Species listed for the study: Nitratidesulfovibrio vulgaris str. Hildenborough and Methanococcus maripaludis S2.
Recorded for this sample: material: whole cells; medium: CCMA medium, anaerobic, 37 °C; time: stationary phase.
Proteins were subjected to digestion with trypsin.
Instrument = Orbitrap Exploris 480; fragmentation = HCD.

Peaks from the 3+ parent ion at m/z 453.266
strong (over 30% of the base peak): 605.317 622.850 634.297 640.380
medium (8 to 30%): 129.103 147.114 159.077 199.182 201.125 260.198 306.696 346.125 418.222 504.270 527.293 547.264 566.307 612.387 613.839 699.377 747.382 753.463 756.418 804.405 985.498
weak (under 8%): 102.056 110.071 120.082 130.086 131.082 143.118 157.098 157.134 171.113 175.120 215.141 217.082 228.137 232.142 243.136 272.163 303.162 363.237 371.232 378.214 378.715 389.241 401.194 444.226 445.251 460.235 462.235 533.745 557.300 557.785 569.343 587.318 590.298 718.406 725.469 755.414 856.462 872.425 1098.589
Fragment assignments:
| m/z | ion |
|---|---|
| 147.11 | y1 |
| 260.20 | y2 |
| 389.24 | y3 |
| 504.27 | y4 |
| 605.32 | y5 |
| 303.16 | y5(2+) |
| 718.41 | y6 |
| 566.31 | y10(2+) |
| 622.85 | y11(2+) |
| 569.34 | b5 |
| 640.38 | b6 |
| 753.46 | b7 |
| 1098.59 | b10 |
| 129.10 | y1-H2O |
| 130.09 | y1-NH3 |
| 371.23 | y3-H2O |
| 557.30 | y10-H2O(2+) |
| 613.84 | y11-H2O(2+) |
| 199.18 | a2 |
| 612.39 | a6 |
| 725.47 | a7 |
| 346.13 | int. TDE |
| 102.06 | Imm-E |
Candidate: IIREGALTDEIK
Probability correct: 0.99
Lower-ranked matches: none close
Modified residues: none | Chemical formula: C59H104N16O20 | Intensity explained: 44% | Cleavages seen: 9 of 11 | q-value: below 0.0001 | Protein match: DNA-directed RNA polymerase subunit beta (rpoB, Q727C7) | Position in protein: 593-604 | Protein's organism: Nitratidesulfovibrio vulgaris | Measured neutral mass: 1356.776 Da
Looks chimeric with: TGISEWGR [z=2] - b2 159.08, y1 175.12, y2 232.14, b3 272.16, y3 418.22, y4 547.26, y5 634.30, y6 747.38, y7 804.41